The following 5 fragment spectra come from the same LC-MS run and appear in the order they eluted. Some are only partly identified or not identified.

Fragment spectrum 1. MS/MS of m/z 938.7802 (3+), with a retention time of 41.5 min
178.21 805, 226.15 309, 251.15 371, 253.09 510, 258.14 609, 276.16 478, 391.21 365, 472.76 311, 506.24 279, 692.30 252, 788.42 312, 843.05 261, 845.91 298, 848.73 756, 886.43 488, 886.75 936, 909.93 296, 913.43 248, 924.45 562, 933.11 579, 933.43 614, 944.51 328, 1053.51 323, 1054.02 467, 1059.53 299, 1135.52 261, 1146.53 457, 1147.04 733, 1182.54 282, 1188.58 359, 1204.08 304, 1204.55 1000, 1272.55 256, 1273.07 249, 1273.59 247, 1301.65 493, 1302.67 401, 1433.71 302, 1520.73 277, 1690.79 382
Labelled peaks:
m/z 276.16: y2
m/z 788.42: y7
m/z 944.51: y8
m/z 472.76: y8(2+)
m/z 1059.53: y9
m/z 1188.58: y10
m/z 1301.65: y11
m/z 1690.79: y15
m/z 845.91: y15(2+)
m/z 909.93: y16(2+)
m/z 1053.51: y19(2+)
m/z 1146.53: y21(2+)
m/z 1204.08: y22(2+)
m/z 848.73: y23(3+)
m/z 258.14: y2-18
m/z 391.21: b3-17
m/z 506.24: b4-17
m/z 692.30: b6-17
m/z 1204.55: b22-18(2+)
m/z 933.11: p-17(3+)
m/z 251.15: int LH
m/z 253.09: int HD
m/z 1054.02: y19(2+)+i
m/z 1147.04: y21(2+)+i
Best match: R[Deamidated]LHDGESTVQGNSMLEDRPTSNLEK
How sure: 90%
Other contenders: none in contention
Mods: citrullination on R1
Calculated mass: 2813.3250 Da
Intensity explained: 62%
Measured neutral mass: 2813.319 Da

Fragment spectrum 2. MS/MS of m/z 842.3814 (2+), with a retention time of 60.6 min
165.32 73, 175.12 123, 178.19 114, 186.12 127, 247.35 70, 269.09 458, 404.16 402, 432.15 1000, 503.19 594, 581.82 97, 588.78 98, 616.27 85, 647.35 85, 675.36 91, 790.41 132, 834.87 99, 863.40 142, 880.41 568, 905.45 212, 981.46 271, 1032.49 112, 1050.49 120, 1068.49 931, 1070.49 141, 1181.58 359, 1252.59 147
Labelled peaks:
m/z 175.12: y1
m/z 880.41: y7
m/z 981.46: y8
m/z 1068.49: y9
m/z 1181.58: y10
m/z 269.09: b3
m/z 432.15: b4
m/z 503.19: b5
m/z 616.27: b6
m/z 1050.49: y9-18
m/z 404.16: a4
Best match: N[Ammonia-loss]NGYAISTPTSEQYR
How sure: 35%
Other contenders: NN[Ammonia-loss]GYAISTPTSEQYR, 35%
Same sequence; the site is what is uncertain.
Measured neutral mass: 1682.748 Da

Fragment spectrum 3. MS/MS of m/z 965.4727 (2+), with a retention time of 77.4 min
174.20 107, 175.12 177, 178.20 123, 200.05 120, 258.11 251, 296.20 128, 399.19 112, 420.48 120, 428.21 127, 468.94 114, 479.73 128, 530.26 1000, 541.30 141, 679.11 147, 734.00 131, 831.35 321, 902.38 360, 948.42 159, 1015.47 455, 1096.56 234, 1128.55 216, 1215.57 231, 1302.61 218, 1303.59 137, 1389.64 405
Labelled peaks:
m/z 175.12: y1
m/z 530.26: y4
m/z 831.35: y7
m/z 902.38: y8
m/z 1015.47: y9
m/z 1128.55: y10
m/z 1215.57: y11
m/z 1302.61: y12
m/z 1389.64: y13
m/z 428.21: b4
m/z 541.30: b5
m/z 258.11: int QE
Best match: AVQELSSSILAGEDPEER
How sure: 99%
Other contenders: none in contention
Mods: none
Calculated mass: 1928.9327 Da
Intensity explained: 69%
Measured neutral mass: 1928.931 Da
Specificity: one end was not made by the enzyme

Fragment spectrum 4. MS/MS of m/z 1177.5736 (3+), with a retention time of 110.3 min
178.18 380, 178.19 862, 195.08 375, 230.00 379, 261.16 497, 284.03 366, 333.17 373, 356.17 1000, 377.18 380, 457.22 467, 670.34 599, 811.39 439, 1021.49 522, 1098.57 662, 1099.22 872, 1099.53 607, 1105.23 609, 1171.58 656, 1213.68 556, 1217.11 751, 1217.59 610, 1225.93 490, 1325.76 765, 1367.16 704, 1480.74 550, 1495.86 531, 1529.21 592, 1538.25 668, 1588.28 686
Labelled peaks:
m/z 261.16: y2
m/z 1325.76: y11
m/z 1495.86: y13
m/z 1217.11: y21(2+)
m/z 1480.74: y26(2+)
m/z 1588.28: y28(2+)
m/z 356.17: b3
m/z 457.22: b4
m/z 670.34: b6
m/z 1098.57: b10
m/z 1171.58: p-18(3+)
Best match: FAHTNVESLVNEYDDN[Deamidated]GEGIILFRPSHLTNK
How sure: 65%
Other contenders: FAHTNVESLVN[Deamidated]EYDDNGEGIILFRPSHLTNK, 10%; FAHTNVESLVNEYDDNGEGIILFRPSHLTN[Deamidated]K, 10%
Same sequence; the site is what is uncertain.
Measured neutral mass: 3529.699 Da

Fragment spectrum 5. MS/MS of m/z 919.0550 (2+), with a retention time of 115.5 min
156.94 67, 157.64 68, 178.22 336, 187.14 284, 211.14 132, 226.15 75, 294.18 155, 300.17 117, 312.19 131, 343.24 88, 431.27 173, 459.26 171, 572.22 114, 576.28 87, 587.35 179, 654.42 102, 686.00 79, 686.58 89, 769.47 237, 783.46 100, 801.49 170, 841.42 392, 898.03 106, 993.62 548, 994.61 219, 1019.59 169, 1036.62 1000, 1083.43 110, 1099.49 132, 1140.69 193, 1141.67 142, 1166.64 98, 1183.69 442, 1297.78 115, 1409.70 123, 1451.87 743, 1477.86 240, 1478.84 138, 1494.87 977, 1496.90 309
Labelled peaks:
m/z 769.47: y6
m/z 1036.62: y9
m/z 1183.69: y10
m/z 1494.87: y13
m/z 343.24: b3
m/z 654.42: b6
m/z 801.49: b7
m/z 1019.59: y9-17
m/z 1477.86: y13-17
m/z 187.14: a2
m/z 226.15: int KP
m/z 294.18: int PTL-18
m/z 312.19: int PTL
Best match: TLKPTLFPAVPR[Deamidated]LLNR
How sure: 30%
Other contenders: TLKPTLFPAVPRLLN[Deamidated]R, 20%
Same sequence; the site is what is uncertain.
Measured neutral mass: 1836.095 Da

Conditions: The analysed material came from Homo sapiens. Sample conditions: material: retinal pigment epithelium, organelle-enriched fraction; clinical group: early AMD (Minnesota Grading System stage 2). The digest was prepared with trypsin. Measurements were performed with Orbitrap Fusion Lumos as the instrument.